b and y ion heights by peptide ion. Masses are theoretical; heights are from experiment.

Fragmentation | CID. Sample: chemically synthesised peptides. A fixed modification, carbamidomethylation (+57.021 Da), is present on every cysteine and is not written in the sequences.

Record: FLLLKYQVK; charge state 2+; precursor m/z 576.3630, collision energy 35
246.181 = 4 (y2); 261.160 = 47 (b2); 333.203 = 3 (y5(2+));
374.240 = 47 (y3); 374.244 = 47 (b3); 389.745 = 4 (y6(2+));
389.747 = 4 (b6(2+)); 446.287 = 100 (y7(2+)); 453.776 = 1 (b7(2+));
487.328 = 9 (b4); 502.829 = 29 (y8(2+)); 503.310 = 29 (b8(2+));
537.303 = 60 (y4); 615.423 = 4 (b5); 665.398 = 64 (y5);
778.482 = 82 (y6); 778.486 = 82 (b6); 891.566 = 76 (y7);
906.545 = 8 (b7); 1004.650 = 2 (y8); 1005.613 = 21 (b8)

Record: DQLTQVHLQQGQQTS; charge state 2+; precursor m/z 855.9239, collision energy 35
244.093 = 2 (b2); 335.156 = 6 (y3); 357.177 = 6 (b3);
458.225 = 4 (b4); 463.215 = 2 (y4); 468.251 = 3 (b8(2+));
520.236 = 6 (y5); 532.280 = 1 (b9(2+)); 563.286 = 1 (y10(2+));
586.283 = 8 (b5); 596.309 = 3 (b10(2+)); 624.820 = 3 (b11(2+));
627.315 = 2 (y11(2+)); 648.295 = 19 (y6); 677.839 = 3 (y12(2+));
685.352 = 11 (b6); 688.849 = 13 (b12(2+)); 734.381 = 24 (y13(2+));
752.879 = 66 (b13(2+)); 776.353 = 7 (y7); 798.410 = 6 (y14(2+));
803.403 = 100 (b14(2+)); 822.410 = 9 (b7); 889.437 = 3 (y8);
935.495 = 11 (b8); 1026.496 = 17 (y9); 1063.553 = 42 (b9);
1125.565 = 10 (y10); 1191.612 = 40 (b10); 1248.633 = 6 (b11);
1253.623 = 5 (y11); 1354.671 = 8 (y12); 1376.692 = 31 (b12);
1467.755 = 1 (y13); 1504.750 = 1 (b13)

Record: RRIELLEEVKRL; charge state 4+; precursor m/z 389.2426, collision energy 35
132.102 = 1 (y1); 157.108 = 1 (b2(2+)); 185.784 = 1 (b4(3+));
208.653 = 1 (y3(2+)); 213.650 = 1 (b3(2+)); 223.478 = 1 (b5(3+));
258.187 = 96 (y4(2+)); 258.489 = 96 (y6(3+)); 261.173 = 1 (b6(3+));
278.172 = 10 (b4(2+)); 288.203 = 8 (y2); 296.183 = 1 (y7(3+));
304.187 = 1 (b7(3+)); 313.210 = 1 (b2); 322.708 = 5 (y5(2+));
333.878 = 1 (y8(3+)); 334.714 = 10 (b5(2+)); 376.892 = 1 (y9(3+));
380.224 = 2 (b9(3+)); 414.587 = 1 (y10(3+)); 416.298 = 31 (y3);
426.294 = 1 (b3); 443.771 = 3 (y7(2+)); 455.777 = 48 (b7(2+));
474.956 = 3 (b11(3+)); 500.314 = 4 (y8(2+)); 515.366 = 5 (y4);
520.298 = 100 (b8(2+)); 564.835 = 1 (y9(2+)); 569.833 = 3 (b9(2+));
621.377 = 1 (y10(2+)); 633.880 = 1 (b10(2+)); 644.409 = 2 (y5);
668.420 = 1 (b5); 773.452 = 1 (y6); 781.504 = 1 (b6);
886.536 = 1 (y7); 910.547 = 1 (b7)

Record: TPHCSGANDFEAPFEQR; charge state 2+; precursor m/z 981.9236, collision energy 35
303.178 = 1 (y2); 336.167 = 1 (b3); 413.169 = 1 (b8(2+));
432.220 = 1 (y3); 470.683 = 1 (b9(2+)); 496.197 = 1 (b4);
512.248 = 1 (y8(2+)); 544.217 = 1 (b10(2+)); 579.289 = 1 (y4);
583.229 = 1 (b5); 640.251 = 1 (b6); 644.257 = 1 (b12(2+));
662.302 = 1 (y11(2+)); 676.341 = 6 (y5); 690.813 = 1 (y12(2+));
692.783 = 1 (b13(2+)); 711.288 = 1 (b7); 734.329 = 1 (y13(2+));
747.378 = 5 (y6); 766.317 = 1 (b14(2+)); 814.344 = 1 (y14(2+));
825.331 = 1 (b8); 830.838 = 1 (b15(2+)); 876.421 = 2 (y7);
882.873 = 100 (y15(2+)); 894.868 = 1 (b16(2+)); 931.400 = 1 (y16(2+));
940.358 = 1 (b9); 1023.489 = 5 (y8); 1087.426 = 1 (b10);
1138.516 = 1 (y9); 1216.469 = 2 (b11); 1252.559 = 1 (y10);
1287.506 = 2 (b12); 1323.596 = 1 (y11); 1380.618 = 2 (y12);
1384.559 = 1 (b13); 1467.650 = 4 (y13); 1531.627 = 1 (b14);
1627.681 = 3 (y14); 1660.670 = 1 (b15); 1764.740 = 1 (y15);
1788.728 = 1 (b16); 1861.792 = 1 (y16)

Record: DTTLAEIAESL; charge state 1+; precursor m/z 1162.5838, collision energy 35
502.251 = 1 (b5); 532.298 = 1 (y5); 631.293 = 9 (b6);
661.340 = 3 (y6); 732.377 = 2 (y7); 744.377 = 31 (b7);
815.415 = 30 (b8); 845.461 = 2 (y8); 944.457 = 70 (b9);
946.509 = 2 (y9); 1031.489 = 100 (b10); 1047.557 = 1 (y10)

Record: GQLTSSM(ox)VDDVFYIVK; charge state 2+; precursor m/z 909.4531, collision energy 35
299.171 = 8 (b3); 359.265 = 22 (y3); 400.219 = 15 (b4);
487.251 = 8 (b5); 522.329 = 45 (y4); 549.297 = 1 (y9(2+));
574.283 = 6 (b6); 622.815 = 3 (y10(2+)); 666.331 = 4 (y11(2+));
669.397 = 66 (y5); 709.847 = 9 (y12(2+)); 721.319 = 15 (b7);
760.371 = 18 (y13(2+)); 768.465 = 22 (y6); 816.913 = 95 (y14(2+));
820.387 = 22 (b8); 880.942 = 7 (y15(2+)); 883.492 = 41 (y7);
935.414 = 10 (b9); 998.519 = 100 (y8); 1050.441 = 10 (b10);
1097.588 = 84 (y9); 1149.509 = 24 (b11); 1244.623 = 53 (y10);
1296.578 = 28 (b12); 1331.655 = 77 (y11); 1418.687 = 95 (y12);
1459.641 = 26 (b13); 1519.735 = 67 (y13); 1572.725 = 26 (b14);
1632.819 = 9 (y14); 1671.793 = 15 (b15)

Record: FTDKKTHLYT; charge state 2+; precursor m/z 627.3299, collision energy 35
249.123 = 6 (b2); 283.129 = 7 (y2); 364.150 = 3 (b3);
396.213 = 1 (y3); 429.727 = 3 (b7(2+)); 445.758 = 5 (y7(2+));
486.269 = 18 (b8(2+)); 492.245 = 2 (b4); 503.272 = 6 (y8(2+));
533.272 = 3 (y4); 553.796 = 23 (y9(2+)); 567.801 = 100 (b9(2+));
620.340 = 2 (b5); 634.320 = 1 (y5); 721.388 = 3 (b6);
762.414 = 7 (y6); 858.447 = 8 (b7); 890.509 = 6 (y7);
971.531 = 13 (b8); 1005.536 = 5 (y8); 1106.584 = 1 (y9);
1134.594 = 1 (b9)